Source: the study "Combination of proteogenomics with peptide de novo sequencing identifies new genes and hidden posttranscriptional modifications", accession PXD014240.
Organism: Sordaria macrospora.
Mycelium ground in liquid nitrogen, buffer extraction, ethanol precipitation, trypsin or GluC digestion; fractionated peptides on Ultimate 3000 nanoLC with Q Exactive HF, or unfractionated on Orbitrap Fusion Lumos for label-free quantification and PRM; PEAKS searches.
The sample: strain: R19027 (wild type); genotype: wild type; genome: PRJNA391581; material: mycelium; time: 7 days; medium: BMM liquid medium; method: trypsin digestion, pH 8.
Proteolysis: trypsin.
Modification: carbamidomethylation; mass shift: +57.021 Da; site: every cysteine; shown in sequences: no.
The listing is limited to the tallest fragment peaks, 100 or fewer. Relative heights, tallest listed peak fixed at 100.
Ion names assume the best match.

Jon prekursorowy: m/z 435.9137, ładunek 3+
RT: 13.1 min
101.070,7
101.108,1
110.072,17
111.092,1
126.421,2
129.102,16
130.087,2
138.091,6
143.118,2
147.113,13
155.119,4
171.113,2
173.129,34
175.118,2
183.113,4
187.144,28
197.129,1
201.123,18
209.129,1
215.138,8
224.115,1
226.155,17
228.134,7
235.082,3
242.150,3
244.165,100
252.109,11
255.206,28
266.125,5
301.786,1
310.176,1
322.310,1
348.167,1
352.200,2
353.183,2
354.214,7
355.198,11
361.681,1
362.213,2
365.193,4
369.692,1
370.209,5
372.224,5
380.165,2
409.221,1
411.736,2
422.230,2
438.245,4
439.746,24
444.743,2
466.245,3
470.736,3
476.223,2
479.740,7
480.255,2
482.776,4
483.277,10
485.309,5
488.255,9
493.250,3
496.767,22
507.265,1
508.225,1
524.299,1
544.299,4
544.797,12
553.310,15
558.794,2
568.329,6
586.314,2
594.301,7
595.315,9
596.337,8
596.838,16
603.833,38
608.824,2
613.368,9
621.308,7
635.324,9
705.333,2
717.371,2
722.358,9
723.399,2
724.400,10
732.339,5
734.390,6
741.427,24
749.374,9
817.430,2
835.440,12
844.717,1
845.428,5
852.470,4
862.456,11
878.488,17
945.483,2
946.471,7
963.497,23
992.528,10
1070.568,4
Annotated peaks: imm. Q 101.070 | imm. K 101.108 | imm. H 110.072 | y1-H2O 129.102 | y1-NH3 130.087 | y1 147.113 | a2 173.129 | b2-H2O 183.113 | internal TL-CO 187.144 | internal TL-H2O 197.129 | b2 201.123 | internal TL 215.138 | internal NH-CO 224.115 | y2-H2O 226.155 | internal LN 228.134 | internal QL 242.150 | y2 244.165 | internal NH 252.109 | internal HQ 266.125 | y3-H2O 354.214 | y3-NH3 355.198 | internal LNH 365.193 | internal QQL 370.209 | y3 372.224 | internal NHQ 380.165 | y7²⁺ 439.746 | internal TLNH 466.245 | y4 485.309 | y8-NH3²⁺ 488.255 | internal LNHQ 493.250 | y8²⁺ 496.767 | internal HQQL 507.265 | internal NHQQ 508.225 | y9-NH3²⁺ 544.797 | y9²⁺ 553.310 | y10-NH3²⁺ 595.315 | y5-NH3 596.337 | y10²⁺ 603.833 | y5 613.368 | y6-NH3 724.400 | y6 741.427 | y7 878.488 | y8 992.528
Best candidate: VTLNHQQLQPK (secure)
Formula: C57H96N18O17
Calculated mass: 1304.7201 Da
Precursor mass error: -0.6 ppm
Bond coverage: 10 of 10
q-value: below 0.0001
Residues whose order the peaks leave open: none